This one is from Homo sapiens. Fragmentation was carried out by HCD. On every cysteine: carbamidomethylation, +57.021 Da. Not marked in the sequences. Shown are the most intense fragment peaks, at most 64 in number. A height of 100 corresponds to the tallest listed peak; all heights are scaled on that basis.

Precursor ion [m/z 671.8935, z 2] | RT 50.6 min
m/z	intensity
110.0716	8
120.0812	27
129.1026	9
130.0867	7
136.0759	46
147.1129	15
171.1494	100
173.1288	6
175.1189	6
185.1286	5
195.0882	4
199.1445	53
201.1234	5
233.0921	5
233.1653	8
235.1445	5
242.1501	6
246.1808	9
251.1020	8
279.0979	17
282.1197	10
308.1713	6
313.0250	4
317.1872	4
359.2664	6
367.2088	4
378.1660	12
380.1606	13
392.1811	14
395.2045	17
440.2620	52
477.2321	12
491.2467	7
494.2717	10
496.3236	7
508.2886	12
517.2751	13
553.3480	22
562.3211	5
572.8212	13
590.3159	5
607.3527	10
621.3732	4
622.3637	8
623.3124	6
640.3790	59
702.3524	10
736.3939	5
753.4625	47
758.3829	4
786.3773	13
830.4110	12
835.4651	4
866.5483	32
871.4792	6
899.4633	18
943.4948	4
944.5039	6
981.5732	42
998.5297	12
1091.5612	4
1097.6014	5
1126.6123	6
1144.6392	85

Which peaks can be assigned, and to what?
ion	m/z
H immonium	110.07
y1-H2O	129.10
y1-NH3	130.09
Y immonium	136.08
y1	147.11
a2	171.15
int. LS-CO	173.13
int. GH	195.09
b2	199.14
int. LS	201.12
y2	246.18
int. YD-CO	251.10
int. YD	279.10
int. SGH	282.12
int. GHI	308.17
y3	359.27
int. VYD	378.17
int. YDL	392.18
int. LSGH	395.20
b4	477.23
y4	496.32
y5	553.35
a5	562.32
y10++	572.82
b5	590.32
y6	640.38
y7	753.46
y8	866.55
y9	981.57
b10	1097.60
y10	1144.64

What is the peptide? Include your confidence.
* VVYDLLSGHIVK (very strong, 99%)

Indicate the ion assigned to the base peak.
The m/z 171.1494 peak is a2, meaning the first 2 residues (VV), charge 1+, minus CO.

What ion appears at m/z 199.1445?
m/z: 199.1445 | Ion: b2 | Description: the first 2 residues (VV), charge 1+

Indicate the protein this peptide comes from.
DDB1- and CUL4-associated factor 11 (DCAF11, Q8TEB1), residues 466 to 477.

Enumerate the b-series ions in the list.
b2, b4, b5 and b10.